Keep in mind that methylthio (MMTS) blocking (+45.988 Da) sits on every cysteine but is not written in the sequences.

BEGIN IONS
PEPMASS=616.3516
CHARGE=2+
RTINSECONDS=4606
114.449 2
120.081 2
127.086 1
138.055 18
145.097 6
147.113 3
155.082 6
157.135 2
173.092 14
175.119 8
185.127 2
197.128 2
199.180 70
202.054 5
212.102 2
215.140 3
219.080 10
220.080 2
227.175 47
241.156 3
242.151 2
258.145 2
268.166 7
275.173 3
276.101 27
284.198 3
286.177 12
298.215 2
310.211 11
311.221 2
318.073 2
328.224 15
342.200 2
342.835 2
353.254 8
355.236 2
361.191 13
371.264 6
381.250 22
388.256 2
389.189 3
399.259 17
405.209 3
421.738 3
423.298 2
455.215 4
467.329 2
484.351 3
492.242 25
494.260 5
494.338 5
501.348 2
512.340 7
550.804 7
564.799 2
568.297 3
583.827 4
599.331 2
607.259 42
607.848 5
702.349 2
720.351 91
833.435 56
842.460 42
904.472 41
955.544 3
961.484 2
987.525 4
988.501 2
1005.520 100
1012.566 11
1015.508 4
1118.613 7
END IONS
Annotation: 175.12 is y1 | 405.21 is y3 | 492.24 is y4 | 720.35 is y6 | 833.44 is y7 | 904.47 is y8 | 1005.52 is y9 | 1118.61 is y10 | 227.18 is b2 | 328.22 is b3 | 399.26 is b4 | 512.34 is b5 | 988.50 is y9-NH3 | 494.26 is y9-H2O++ | 550.80 is y10-H2O++ | 310.21 is b3-H2O | 381.25 is b4-H2O | 494.34 is b5-H2O | 199.18 is a2 | 371.26 is a4 | 484.35 is a5 | 145.10 is TA-CO internal | 155.08 is TA-H2O internal | 157.14 is AI-CO internal | 173.09 is TA internal | 185.13 is AI internal | 197.13 is LT-H2O internal | 215.14 is LT internal | 268.17 is LTA-H2O internal | 286.18 is LTA internal | 342.20 is ILD internal
Interpretation: LLTAILDSTER
Probability correct: 0.99
Close rivals: none
Formula: C53H94N14O19
Calculated monoisotopic mass: 1230.6820 Da
Share of listed intensity explained: 70%
Bonds covered: 8 of 10
Further peaks fit a co-eluting peptide: AM(ox)GLPEDLIQK, 2+, precursor 615.83. Ions: 147.11 is y1 | 219.08 is b2 | 275.17 is y2 | 276.10 is b3 | 388.26 is y3 | 842.46 is y7 | 955.54 is y8 | 1012.57 is y9

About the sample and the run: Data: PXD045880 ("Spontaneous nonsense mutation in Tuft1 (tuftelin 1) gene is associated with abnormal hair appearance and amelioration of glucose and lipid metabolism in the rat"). The sample was sourced from Rattus norvegicus. The sample: strain: BXH6 recombinant inbred; material: liver; genotype: Tuft1 nonsense mutant. Proteins were proteolysed with trypsin. Recorded with HCD fragmentation (instrument: Orbitrap Exploris 480).